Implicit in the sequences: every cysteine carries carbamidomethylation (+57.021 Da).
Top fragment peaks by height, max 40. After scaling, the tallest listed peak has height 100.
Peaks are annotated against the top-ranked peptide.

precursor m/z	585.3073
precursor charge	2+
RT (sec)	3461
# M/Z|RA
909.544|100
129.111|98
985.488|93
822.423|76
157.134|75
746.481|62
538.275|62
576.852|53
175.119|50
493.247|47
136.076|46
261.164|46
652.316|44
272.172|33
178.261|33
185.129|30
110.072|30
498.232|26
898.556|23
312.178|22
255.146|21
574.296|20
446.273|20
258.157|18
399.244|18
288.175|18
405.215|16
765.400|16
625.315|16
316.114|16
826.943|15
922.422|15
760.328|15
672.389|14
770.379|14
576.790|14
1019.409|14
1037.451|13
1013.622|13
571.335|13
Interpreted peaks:
110.072,Imm-H
136.076,Imm-Y
157.134,a2
175.119,y1
185.129,b2
312.178,y2
405.215,b4
493.247,y8^2
538.275,y4
576.790,precursor-NH3^2
652.316,y5
765.400,y6
822.423,y7
985.488,y8
Peptide call: AIYGLNPEHR (99%)
Modified residues: none
Elemental formula: C52H80N16O15
Calculated monoisotopic mass: 1168.5989 Da
Precursor mass error: +1.0 ppm
Share of listed intensity explained: 45%
Cleavages seen: 7 of 9
Taxon: Rhizobium etli
Observed mass: 1168.600 Da
Residues the ladder does not order: A1-I2, P7-E8

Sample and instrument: Source organism: Rhizobium etli CFN 42. Sample conditions: strain: CFN42; material: free-living cells; setting: free-living culture; time: 6 h growth; medium: minimal medium with ammonium chloride and succinate. The digesting enzyme was trypsin. Fragment spectra were generated by HCD and measured on LTQ.